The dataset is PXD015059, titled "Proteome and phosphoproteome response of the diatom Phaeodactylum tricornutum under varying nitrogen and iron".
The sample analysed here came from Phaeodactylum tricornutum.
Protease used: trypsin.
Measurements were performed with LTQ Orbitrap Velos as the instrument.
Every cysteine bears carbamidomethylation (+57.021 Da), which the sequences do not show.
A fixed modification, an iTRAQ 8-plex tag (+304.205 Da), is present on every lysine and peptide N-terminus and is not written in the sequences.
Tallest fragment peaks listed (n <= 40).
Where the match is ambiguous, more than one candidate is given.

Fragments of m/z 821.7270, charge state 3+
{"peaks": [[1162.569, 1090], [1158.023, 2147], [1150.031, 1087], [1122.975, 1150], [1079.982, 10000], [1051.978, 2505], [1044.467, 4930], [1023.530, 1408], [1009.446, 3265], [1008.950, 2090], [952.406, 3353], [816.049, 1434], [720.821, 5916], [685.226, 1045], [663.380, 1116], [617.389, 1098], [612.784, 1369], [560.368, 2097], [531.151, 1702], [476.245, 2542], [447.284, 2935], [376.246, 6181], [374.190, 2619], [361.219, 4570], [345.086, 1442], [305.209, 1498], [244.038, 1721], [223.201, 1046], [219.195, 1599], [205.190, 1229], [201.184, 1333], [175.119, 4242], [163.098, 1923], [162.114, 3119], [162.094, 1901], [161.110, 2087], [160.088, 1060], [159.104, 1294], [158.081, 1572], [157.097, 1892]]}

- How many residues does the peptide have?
  20 amino acid residues.

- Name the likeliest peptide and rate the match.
  * AALGAGYDSEAQYDRDDSVR - 99%

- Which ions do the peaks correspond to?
  376.25 (b1) | 720.82 (y12^2+) | 1044.47 (y19^2+) | 361.22 (y3) | 175.12 (y1) | 952.41 (y17^2+) | 1009.45 (y18^2+ isotope) | 447.28 (b2) | 374.19 (y6^2+) | 476.25 (y4) | 1051.98 (b17^2+) | 560.37 (b3) | 1008.95 (y18^2+) | 816.05 (p-NH3^3+) | 1023.53 (b8) | 612.78 (y10^2+) | 617.39 (b4)

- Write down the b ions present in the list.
  b1, b2, b3, b4, b8 and b17.

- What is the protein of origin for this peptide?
  PDZ domain-containing protein (PHATRDRAFT_47657, B7G4F8), residues 476 to 495.